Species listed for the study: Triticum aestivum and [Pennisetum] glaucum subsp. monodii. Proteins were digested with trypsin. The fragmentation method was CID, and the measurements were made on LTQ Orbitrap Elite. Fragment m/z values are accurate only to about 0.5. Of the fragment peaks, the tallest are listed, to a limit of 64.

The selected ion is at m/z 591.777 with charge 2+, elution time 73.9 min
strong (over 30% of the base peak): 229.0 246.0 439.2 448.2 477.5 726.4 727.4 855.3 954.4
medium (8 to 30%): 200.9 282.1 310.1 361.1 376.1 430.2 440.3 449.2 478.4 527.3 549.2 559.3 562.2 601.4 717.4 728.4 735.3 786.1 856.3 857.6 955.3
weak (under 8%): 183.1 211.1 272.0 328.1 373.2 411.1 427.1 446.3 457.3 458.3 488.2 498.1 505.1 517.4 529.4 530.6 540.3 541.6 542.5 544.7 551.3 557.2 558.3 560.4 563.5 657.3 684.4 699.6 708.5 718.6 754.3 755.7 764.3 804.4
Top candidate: EVVEFMSDAR - secure
Molecular formula: C50H79N13O18S; Calculated mass: 1181.5387 Da; Share of listed intensity explained: 68%; Bonds covered: 7 of 9; Neutral mass: 1181.539 Da; Residues the ladder does not order: F5-M6, A9-R10
Marked peaks:
ion	m/z
y2 +AR	246.0
y3 +D	361.1
y4 +S	448.2
y6 +FM	726.4
y7 +E	855.3
y8 +V	954.4
y8++	477.5
y9++ +V	527.3
b2 +EV	229.0
b3 +V	328.1
b4 +E	457.3
b6 +FM	735.3
y4-H2O	430.2
y5-NH3	562.2
b2-H2O	211.1
b3-H2O	310.1
b4-H2O	439.2
b7-H2O	804.4
a2	200.9
b4-H2O iso1	440.3
y4 iso1	449.2
y6 iso1	727.4
y7 iso1	856.3
y8 iso1	955.3